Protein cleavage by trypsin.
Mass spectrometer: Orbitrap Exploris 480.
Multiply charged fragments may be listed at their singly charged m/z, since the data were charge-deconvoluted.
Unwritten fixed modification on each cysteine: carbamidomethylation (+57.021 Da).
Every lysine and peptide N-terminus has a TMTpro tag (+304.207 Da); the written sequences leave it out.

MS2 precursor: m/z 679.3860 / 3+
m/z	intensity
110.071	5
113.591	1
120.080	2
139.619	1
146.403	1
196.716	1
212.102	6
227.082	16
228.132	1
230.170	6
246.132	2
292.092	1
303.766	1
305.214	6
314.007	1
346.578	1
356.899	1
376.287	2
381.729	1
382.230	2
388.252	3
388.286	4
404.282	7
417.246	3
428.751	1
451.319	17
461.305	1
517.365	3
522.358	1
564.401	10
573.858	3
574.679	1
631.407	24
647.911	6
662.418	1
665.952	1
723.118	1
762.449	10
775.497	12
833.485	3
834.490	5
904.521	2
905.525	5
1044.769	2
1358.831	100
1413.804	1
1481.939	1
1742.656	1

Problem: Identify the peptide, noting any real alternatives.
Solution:
1. VLNMAAENNPNIK: high, 99%

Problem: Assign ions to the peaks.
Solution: 305.214 [whole tag] | 376.287 [a(1)] | 388.252 [y(4)^2] | 404.282 [b(1)] | 451.319 [y(1)] | 517.365 [b(2)] | 564.401 [y(2)] | 631.407 [b(3)] | 762.449 [b(4)] | 775.497 [y(4)] | 833.485 [b(5)] | 904.521 [b(6)]